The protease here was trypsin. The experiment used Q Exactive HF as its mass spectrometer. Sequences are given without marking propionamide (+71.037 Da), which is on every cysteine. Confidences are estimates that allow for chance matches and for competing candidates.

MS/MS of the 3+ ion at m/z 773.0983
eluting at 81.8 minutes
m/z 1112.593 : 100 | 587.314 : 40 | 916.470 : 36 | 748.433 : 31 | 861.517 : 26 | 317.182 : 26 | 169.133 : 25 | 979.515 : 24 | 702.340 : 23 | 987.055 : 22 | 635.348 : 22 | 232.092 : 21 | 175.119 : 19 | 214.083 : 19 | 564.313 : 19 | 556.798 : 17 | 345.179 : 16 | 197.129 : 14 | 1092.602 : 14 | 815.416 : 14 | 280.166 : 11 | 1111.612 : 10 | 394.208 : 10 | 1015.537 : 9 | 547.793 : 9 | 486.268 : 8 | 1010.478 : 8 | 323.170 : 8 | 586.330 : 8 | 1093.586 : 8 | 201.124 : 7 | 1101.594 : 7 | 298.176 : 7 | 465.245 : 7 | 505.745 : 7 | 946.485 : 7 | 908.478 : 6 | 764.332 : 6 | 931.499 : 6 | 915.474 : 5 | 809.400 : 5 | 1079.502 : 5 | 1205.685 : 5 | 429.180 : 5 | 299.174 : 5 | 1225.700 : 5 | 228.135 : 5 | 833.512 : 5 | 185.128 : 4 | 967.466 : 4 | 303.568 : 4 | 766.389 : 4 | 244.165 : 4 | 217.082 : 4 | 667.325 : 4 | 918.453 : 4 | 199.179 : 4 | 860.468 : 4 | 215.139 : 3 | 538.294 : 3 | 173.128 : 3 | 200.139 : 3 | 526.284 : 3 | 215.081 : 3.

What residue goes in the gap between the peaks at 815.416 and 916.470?
Delta = 101.054; match: threonine (T) (residue mass 101.048).

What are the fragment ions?
ion	m/z
y1 +R	175.119
y4 +PVN[Deamidated]	486.268
y5 +T	587.314
y6 +D	702.340
y7 +L	815.416
y8 +T	916.470
y9 +V	1015.537
y10 +P	1112.593
y10++	556.798
y20++	987.055
b3 +SSG	232.092
b4 +L	345.179
b11	908.478
b12 +A	979.515
b13 +L	1092.602
b14 +L	1205.685
y10-H2O++	547.793
b3-H2O	214.083
a4	317.182
int PV-CO	169.133
int VT-CO	173.128
int AL	185.128
int PV	197.129
int VT	201.124
int TL	215.139
int DT	217.082
int PVT-H2O	280.166
int PVT	298.176
int PPGA	323.170
int PPGAA	394.208
int PPGAAA	465.245
int PVTLD	526.284

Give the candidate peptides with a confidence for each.
SSGLPPGAAAVALLPVTLDTPVN[Deamidated]R
P(correct): 95%

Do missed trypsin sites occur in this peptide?
No missed sites.

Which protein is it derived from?
Dihydropteridine reductase (QDPR, Q3T0Z7), residues 166 to 189.

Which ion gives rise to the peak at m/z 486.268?
m/z 486.268 is identified as y4, representing the last 4 residues (PVNR), charge 1+.